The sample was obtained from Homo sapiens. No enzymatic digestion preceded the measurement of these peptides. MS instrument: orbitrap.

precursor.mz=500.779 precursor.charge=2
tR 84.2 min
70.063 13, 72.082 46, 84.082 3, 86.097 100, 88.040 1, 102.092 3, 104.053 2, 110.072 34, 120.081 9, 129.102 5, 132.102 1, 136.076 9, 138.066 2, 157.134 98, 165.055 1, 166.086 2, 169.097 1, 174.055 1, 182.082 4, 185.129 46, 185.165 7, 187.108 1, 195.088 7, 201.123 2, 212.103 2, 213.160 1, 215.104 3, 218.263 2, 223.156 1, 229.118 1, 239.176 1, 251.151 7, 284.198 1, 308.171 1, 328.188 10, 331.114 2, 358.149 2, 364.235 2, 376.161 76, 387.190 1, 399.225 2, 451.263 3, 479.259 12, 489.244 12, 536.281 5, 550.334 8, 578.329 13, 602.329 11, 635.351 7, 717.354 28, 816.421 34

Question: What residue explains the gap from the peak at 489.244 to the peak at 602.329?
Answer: The step is 113.085; leucine or isoleucine (L/I) has residue mass 113.084 and matches it.

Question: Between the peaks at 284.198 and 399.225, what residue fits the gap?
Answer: Delta = 115.027; match: aspartate (D) (residue mass 115.027).

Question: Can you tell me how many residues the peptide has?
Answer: 9 amino acid residues.

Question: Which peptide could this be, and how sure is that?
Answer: ALVDIIHGY
Chance of being right: 99%
Other contenders: nothing close

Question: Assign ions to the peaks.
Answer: y1 +Y = 182.082; y3 +HG = 376.161; y4 +I = 489.244; y5 +I = 602.329; y6 +D = 717.354; y7 +V = 816.421; b2 +AL = 185.129; b3 +V = 284.198; b4 +D = 399.225; y3-18 = 358.149; a2 = 157.134; internal LV-28 = 185.165; internal VD-28 = 187.108; internal HG = 195.088; internal DI-28 = 201.123; internal LV = 213.160; internal VD = 215.104; internal IH-28 = 223.156; internal DI = 229.118; internal IH = 251.151; internal IHG = 308.171; internal LVD = 328.188; internal IIH = 364.235; internal DIIH = 479.259; imm V = 72.082; imm L/I = 86.097; imm D = 88.040; imm H = 110.072; imm Y = 136.076

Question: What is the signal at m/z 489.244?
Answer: m/z 489.244 is y4: the last 4 residues (IHGY), charge 1+.

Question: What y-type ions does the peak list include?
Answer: y1, y3, y4, y5, y6 and y7.

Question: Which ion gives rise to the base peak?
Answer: That peak, m/z 86.097, is imm L/I: the immonium ion of leucine or isoleucine.

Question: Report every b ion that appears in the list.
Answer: b2, b3 and b4.